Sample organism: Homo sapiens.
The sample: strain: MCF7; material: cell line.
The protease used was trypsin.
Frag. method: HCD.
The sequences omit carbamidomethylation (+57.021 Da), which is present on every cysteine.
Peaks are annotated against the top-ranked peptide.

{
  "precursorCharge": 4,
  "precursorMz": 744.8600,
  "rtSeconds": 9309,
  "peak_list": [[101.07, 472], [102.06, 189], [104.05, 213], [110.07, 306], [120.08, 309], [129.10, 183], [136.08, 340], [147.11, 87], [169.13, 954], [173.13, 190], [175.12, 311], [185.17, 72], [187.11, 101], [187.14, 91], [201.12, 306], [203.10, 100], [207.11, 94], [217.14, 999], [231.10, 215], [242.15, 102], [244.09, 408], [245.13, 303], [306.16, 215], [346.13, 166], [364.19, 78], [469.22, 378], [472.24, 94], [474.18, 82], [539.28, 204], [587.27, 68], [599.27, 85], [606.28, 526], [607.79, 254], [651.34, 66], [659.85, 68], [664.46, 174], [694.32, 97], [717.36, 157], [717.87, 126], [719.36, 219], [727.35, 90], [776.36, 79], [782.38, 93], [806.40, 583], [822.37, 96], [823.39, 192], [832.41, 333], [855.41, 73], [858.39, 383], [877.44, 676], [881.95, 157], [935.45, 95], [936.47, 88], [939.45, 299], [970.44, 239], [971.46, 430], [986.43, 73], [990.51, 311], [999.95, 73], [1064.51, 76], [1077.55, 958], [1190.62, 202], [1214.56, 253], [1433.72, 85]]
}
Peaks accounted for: [(175.12, "y1"), (306.16, "y2"), (469.22, "y3"), (606.28, "y4"), (719.36, "y5"), (806.40, "y6"), (877.44, "y7"), (990.51, "y8"), (1077.55, "y9"), (539.28, "y9 2+"), (1190.62, "y10"), (659.85, "y11 2+"), (1433.72, "y12"), (717.36, "y12 2+"), (832.41, "y14 2+"), (881.95, "y15 2+"), (939.45, "y16 2+"), (245.13, "b2"), (858.39, "b7"), (971.46, "b8"), (1214.56, "b10"), (607.79, "b10 2+"), (651.34, "y11-NH3 2+"), (599.27, "b10-NH3 2+"), (217.14, "a2"), (173.13, "internal-VT-CO"), (201.12, "internal-VT"), (203.10, "internal-TE-CO"), (231.10, "internal-TE"), (242.15, "internal-LQ"), (244.09, "internal-QD"), (346.13, "internal-TED"), (474.18, "internal-TEDQ"), (101.07, "immonium Q"), (102.06, "immonium E"), (104.05, "immonium M"), (110.07, "immonium H"), (120.08, "immonium F"), (136.08, "immonium Y")]
Matches:
#1 LMSFHQNLQDVTEDQLSLASIHYMR	90%
Elemental formula: C129H202N36O41S2
Error: -5.4 ppm
Explained intensity: 77%
Protein: Intraflagellar transport protein 56 (IFT56, A0AVF1)
Position in protein: 140-164
Protein's organism: Homo sapiens
Precursor neutral mass: 2975.411 Da